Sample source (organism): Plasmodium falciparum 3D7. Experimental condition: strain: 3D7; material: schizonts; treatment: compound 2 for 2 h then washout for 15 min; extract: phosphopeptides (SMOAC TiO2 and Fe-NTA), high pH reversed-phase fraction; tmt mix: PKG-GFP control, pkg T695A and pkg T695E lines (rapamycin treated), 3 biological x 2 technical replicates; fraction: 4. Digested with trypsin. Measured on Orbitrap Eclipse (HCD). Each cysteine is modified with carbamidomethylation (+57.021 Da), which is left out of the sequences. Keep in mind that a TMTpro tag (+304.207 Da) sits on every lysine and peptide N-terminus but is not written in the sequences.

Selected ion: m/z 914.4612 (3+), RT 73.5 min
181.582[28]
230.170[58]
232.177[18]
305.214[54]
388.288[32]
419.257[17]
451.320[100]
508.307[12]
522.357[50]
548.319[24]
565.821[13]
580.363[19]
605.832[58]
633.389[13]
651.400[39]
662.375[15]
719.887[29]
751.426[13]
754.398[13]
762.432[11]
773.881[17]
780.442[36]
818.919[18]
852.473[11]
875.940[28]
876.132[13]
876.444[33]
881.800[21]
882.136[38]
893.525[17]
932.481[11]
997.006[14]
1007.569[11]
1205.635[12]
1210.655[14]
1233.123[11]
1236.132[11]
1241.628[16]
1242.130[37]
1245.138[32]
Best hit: NKEDDLDS(ph)ENLEEAK
How sure: high
Other possibilities: none
Mods: phosphorylation on S8
Elemental formula: C94[13C]21H189N22[15N]6O45P
Calculated mass: 2740.3626 Da
Cleavages seen: 11 of 14
Species: Plasmodium falciparum
Observed mass: 2740.362 Da
Order not shown by the fragments: K2-D4, S8-E9
Fragment matches: {"intact tag": 305.21, "b1": 419.26, "y1": 451.32, "y2": 522.36, "b4++": 548.32, "b5++": 605.83, "y3-H2O": 633.39, "y3": 651.40, "b6++": 662.38, "b7++": 719.89, "b8-H3PO4++": 754.40, "y4-H2O": 762.43, "y4": 780.44, "b9-H3PO4++": 818.92, "b10-H3PO4++": 875.94, "b10-H3PO4++ 13C": 876.44, "precursor-H3PO4+++": 881.80, "precursor-H3PO4+++ 13C": 882.14, "y5": 893.53, "b11-H3PO4++": 932.48, "b12-H3PO4++": 997.01, "y6": 1007.57, "y8-H3PO4": 1205.64, "b5": 1210.66}